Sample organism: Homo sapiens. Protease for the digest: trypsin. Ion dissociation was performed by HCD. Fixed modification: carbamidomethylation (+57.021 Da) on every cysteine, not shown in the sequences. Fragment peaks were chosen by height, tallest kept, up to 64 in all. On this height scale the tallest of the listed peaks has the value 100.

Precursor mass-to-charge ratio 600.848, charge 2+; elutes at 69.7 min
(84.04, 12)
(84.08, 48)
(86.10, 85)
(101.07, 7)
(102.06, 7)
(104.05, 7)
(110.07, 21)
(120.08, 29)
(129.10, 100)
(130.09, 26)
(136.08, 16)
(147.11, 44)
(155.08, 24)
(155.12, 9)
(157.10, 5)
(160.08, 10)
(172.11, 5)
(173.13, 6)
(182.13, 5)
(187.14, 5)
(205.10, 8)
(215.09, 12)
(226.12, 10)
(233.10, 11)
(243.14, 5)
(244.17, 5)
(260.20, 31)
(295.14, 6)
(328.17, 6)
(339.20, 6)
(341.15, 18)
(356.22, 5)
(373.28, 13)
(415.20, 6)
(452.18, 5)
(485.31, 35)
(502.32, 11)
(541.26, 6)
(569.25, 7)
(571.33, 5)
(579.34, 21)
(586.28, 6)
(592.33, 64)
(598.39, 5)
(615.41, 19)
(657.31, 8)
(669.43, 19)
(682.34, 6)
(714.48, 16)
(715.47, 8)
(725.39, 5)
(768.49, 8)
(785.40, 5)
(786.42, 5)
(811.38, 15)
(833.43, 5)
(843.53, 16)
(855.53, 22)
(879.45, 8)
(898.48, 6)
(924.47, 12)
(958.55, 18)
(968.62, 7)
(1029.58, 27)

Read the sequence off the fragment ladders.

The neutral mass of the precursor (m/z 600.848, 2+) is 1199.681 Da.

Starting from water plus a proton (19.018), the y series reads from the C-terminus:
y1 147.11: +128.09 = K
y2 260.20: +113.09 = L/I
y3 373.28: +113.08 = L/I
y4 502.32: +129.04 = E
y5 615.41: +113.09 = L/I
y6 714.48: +99.07 = V
y7 843.53: +129.05 = E
y8 958.55: +115.02 = D
y9 1029.58: +71.03 = A
Gap between the last y ion and the whole peptide (MH+): 171.11 = K with the terminal +43.01

b ladder as read from the N-terminus, with a proton (1.007) as the base:
b1 172.11: +171.10 = K with the terminal +43.01
b? 586.28: +414.17 = a gap (residues unknown)

The peptide [Carbamyl]-KADEVLEILK is the match, with a theoretical mass of 1199.676 Da. The mass differences alone cannot distinguish L from I.

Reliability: firm, 99%
Annotation: 147.11 y1; 260.20 y2; 373.28 y3; 502.32 y4; 615.41 y5; 714.48 y6; 843.53 y7; 958.55 y8; 1029.58 y9; 172.11 b1; 586.28 b5; 129.10 y1-H2O; 130.09 y1-NH3; 226.12 b2-NH3; 341.15 b3-NH3; 569.25 b5-NH3; 682.34 b6-NH3; 811.38 b7-NH3; 924.47 b8-NH3; 592.33 parent-NH3²⁺; 356.22 internal LEI; 84.04 imm. E-H2O; 84.08 imm. K-NH3; 86.10 imm. L/I; 102.06 imm. E